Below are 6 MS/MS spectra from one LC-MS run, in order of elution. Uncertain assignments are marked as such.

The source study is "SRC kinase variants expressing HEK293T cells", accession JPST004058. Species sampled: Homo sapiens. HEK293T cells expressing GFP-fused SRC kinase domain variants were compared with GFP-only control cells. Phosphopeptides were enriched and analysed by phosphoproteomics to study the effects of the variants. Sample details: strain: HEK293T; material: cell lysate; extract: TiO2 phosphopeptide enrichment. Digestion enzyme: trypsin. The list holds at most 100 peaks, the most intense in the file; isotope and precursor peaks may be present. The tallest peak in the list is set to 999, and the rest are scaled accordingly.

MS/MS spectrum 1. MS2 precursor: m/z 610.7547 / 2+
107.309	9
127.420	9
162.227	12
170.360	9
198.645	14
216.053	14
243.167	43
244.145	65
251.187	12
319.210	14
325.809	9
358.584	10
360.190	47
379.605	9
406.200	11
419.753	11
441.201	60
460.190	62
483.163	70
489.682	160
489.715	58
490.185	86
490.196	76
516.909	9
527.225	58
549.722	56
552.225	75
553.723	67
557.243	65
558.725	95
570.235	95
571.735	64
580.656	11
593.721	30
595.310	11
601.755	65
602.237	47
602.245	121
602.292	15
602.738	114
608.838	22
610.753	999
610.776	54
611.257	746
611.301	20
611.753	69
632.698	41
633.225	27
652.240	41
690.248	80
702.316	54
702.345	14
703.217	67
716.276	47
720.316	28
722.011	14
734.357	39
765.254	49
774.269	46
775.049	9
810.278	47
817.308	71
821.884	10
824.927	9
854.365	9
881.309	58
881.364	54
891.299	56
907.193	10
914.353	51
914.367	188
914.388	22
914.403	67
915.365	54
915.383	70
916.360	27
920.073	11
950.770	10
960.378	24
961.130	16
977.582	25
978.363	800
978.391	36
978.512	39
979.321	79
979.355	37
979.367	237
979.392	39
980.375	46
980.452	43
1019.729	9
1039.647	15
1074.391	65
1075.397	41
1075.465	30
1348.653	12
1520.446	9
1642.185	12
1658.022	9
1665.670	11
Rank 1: NKPTM(+15.99)NY(+79.97)EK (95%)
Modified residues: oxidation on M5 and phosphorylation on Y7 | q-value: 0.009 | Observed mass: 1219.495 Da
Peak identities: 633.225 y4, 881.309 y6, 978.363 y7, 489.682 y7++, 553.723 y8++, 702.316 b6, 1074.391 b8, 817.308 y6-CH4SO, 914.367 y7-CH4SO, 601.755 p-H2O++, 602.245 p-NH3++, 610.753 p++, 703.217 int. PTM(+15.99)NY(+79.97), 490.185 y7++ M+1, 611.257 p++ M+1, 611.753 p++ M+2, 915.365 y7-CH4SO M+1, 1075.397 b8 M+1

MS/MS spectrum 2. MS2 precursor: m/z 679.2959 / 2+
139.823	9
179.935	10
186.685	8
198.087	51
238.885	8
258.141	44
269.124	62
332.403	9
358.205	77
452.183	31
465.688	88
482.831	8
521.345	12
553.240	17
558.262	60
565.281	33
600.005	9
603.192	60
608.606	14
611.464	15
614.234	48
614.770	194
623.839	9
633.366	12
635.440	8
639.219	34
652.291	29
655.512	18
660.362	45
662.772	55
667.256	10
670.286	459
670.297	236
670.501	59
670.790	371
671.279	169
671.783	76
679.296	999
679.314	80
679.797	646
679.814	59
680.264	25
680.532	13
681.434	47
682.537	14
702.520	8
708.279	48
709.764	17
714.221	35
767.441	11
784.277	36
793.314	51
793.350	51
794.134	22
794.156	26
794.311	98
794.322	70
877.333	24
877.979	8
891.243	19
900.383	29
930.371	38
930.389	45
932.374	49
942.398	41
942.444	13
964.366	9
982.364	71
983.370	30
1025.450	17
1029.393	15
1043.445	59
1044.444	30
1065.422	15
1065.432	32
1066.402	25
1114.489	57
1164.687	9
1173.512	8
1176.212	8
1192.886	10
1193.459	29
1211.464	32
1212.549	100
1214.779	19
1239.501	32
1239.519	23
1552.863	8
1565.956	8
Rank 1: ENALHSY(+79.97)STQK (99%)
Modified residues: phosphorylation on Y7 | Observed mass: 1356.577 Da
Peak identities: 793.314 y6, 930.371 y7, 465.688 y7++, 1043.445 y8, 1114.489 y9, 614.770 y10++, 982.364 b8, 1211.464 b10, 258.141 y2-NH3, 358.205 y3-H2O, 1025.450 y8-H2O, 1193.459 b10-H2O, 670.286 p-H2O++, 670.790 p-H2O++ M+1, 983.370 b8 M+1, 1044.444 y8 M+1

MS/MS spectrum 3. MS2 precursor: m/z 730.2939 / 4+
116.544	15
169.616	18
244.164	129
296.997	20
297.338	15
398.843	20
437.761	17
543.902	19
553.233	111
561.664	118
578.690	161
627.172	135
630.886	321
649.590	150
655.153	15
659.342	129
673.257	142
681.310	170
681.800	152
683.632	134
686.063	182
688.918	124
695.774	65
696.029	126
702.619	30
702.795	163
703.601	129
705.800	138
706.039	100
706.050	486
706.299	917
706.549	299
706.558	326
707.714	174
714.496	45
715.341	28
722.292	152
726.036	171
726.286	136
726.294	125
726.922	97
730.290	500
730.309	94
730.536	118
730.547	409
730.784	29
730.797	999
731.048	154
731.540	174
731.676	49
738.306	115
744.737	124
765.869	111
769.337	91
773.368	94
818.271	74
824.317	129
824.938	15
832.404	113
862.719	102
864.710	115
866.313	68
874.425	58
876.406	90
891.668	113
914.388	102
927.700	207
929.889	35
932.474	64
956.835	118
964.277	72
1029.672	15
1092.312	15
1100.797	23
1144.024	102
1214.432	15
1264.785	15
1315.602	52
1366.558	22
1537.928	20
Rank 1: HHY(+79.97)DSDEKS(+79.97)ETRENGVTDDLDAPK (55%); else HHYDS(+79.97)DEKS(+79.97)ETRENGVTDDLDAPK (25%)
Observed mass: 2917.146 Da
Peak identities, assuming the first: 244.164 y2, 773.368 y7, 874.425 y8, 715.341 y13++, 765.869 y14++, 927.700 y23+++, 696.029 y23++++, 964.277 b7, 705.800 p-H3PO4++++, 726.036 p-NH3++++, 730.290 p++++, 726.286 p-NH3++++ M+1, 730.536 p++++ M+1, 730.547 p++++ M+1, 730.784 p++++ M+2, 730.797 p++++ M+2, 731.048 p++++ M+3

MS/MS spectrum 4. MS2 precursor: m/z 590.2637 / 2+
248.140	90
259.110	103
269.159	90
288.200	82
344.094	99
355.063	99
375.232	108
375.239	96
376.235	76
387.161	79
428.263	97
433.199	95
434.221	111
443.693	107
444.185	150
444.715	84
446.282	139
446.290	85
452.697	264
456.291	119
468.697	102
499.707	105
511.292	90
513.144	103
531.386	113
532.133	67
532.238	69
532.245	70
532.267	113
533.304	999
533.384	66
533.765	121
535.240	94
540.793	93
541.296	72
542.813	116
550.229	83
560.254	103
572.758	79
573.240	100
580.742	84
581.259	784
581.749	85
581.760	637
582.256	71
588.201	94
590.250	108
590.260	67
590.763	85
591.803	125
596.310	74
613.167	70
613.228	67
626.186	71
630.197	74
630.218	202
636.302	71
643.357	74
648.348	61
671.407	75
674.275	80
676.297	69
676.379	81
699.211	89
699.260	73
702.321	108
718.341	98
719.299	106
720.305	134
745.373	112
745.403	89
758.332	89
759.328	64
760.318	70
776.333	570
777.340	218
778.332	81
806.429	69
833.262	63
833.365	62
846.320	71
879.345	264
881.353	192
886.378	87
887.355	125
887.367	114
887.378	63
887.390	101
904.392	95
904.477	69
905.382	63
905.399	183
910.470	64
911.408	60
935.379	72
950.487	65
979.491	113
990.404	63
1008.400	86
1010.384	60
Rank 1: QFQY(+79.97)SASLR (98%)
Modified residues: phosphorylation on Y4 | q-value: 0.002 | Observed mass: 1178.513 Da
Peak identities: 288.200 y2, 375.232 y3, 533.304 y5, 776.333 y6, 904.392 y7, 452.697 y7++, 428.263 y4-H2O, 758.332 y6-H2O, 886.378 y7-H2O, 887.367 y7-NH3, 443.693 y7-H2O++, 444.185 y7-NH3++, 259.110 b2-NH3, 387.161 b3-NH3, 630.197 b4-NH3, 248.140 a2, 581.259 p-H2O++, 581.749 p-NH3++, 590.260 p++, 581.760 p-H2O++ M+1, 582.256 p-H2O++ M+2, 590.763 p++ M+1, 777.340 y6 M+1, 887.378 y7-H2O M+1

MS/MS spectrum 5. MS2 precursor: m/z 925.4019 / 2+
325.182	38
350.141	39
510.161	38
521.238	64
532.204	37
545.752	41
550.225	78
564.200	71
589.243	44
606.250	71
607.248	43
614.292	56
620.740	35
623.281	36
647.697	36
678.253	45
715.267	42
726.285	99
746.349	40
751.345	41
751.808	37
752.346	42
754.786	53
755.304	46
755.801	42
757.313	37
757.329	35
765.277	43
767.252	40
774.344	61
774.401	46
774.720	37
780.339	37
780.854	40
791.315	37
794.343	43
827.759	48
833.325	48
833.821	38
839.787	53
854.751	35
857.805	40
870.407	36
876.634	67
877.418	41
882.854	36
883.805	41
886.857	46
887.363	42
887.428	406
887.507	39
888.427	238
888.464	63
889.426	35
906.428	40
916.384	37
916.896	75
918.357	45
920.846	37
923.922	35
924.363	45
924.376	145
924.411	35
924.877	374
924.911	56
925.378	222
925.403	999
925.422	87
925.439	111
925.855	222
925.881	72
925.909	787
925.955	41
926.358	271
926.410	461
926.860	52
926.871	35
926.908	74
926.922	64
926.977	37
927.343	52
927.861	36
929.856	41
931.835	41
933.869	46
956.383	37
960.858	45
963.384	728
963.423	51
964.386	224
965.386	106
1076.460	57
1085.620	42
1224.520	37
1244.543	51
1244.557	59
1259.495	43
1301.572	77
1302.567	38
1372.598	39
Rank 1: FSDQAGPAIPTSNSY(+79.97)SK (98%)
Modified residues: phosphorylation on Y15 | Observed mass: 1848.789 Da
Peak identities: 564.200 y4, 678.253 y5, 765.277 y6, 963.384 y8, 1076.460 y9, 1244.557 y11, 1301.572 y12, 1372.598 y13, 350.141 b3, 606.250 b6, 774.344 b8, 887.428 b9, 532.204 b5-NH3, 757.313 b8-NH3, 870.407 b9-NH3, 746.349 a8, 916.384 p-H2O++, 916.896 p-NH3++, 925.403 p++, 607.248 b6 M+1, 888.427 b9 M+1, 889.426 b9 M+2, 964.386 y8 M+1, 965.386 y8 M+2, 1302.567 y12 M+1

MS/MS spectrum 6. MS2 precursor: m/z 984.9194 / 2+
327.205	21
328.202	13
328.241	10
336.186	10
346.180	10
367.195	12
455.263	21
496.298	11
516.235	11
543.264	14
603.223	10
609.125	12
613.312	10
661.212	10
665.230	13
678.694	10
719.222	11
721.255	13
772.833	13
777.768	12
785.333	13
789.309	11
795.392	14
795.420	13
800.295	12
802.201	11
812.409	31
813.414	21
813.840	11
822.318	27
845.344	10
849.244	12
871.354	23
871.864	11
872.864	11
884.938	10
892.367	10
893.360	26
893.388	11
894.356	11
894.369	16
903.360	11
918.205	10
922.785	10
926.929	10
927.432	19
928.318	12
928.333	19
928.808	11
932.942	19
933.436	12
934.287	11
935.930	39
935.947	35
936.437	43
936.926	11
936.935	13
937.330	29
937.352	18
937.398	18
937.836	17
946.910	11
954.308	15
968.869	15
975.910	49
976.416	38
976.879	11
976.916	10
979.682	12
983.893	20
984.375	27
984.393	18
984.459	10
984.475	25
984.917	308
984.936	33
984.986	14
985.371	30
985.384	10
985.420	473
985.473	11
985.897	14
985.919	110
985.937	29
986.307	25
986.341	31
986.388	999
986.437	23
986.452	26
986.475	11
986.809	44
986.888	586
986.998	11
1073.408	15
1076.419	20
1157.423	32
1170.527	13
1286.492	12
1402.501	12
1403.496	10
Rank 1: NLVGALDEGDGESAAGS(+79.97)GGGR (95%)
Modified residues: phosphorylation on S17 | Observed mass: 1967.824 Da
Peak identities: 346.180 y4, 1157.423 y13, 871.354 y19++, 327.205 b3, 455.263 b5, 812.409 b8, 1170.527 b12, 543.264 y7-H3PO4, 772.833 y18-H3PO4++, 367.195 b4-NH3, 795.392 b8-NH3, 935.930 p-H3PO4++, 975.910 p-H2O++, 984.917 p++, 813.414 b8 M+1, 936.437 p-H3PO4++ M+1, 936.935 p-H3PO4++ M+2, 976.416 p-H2O++ M+1, 976.916 p-H2O++ M+2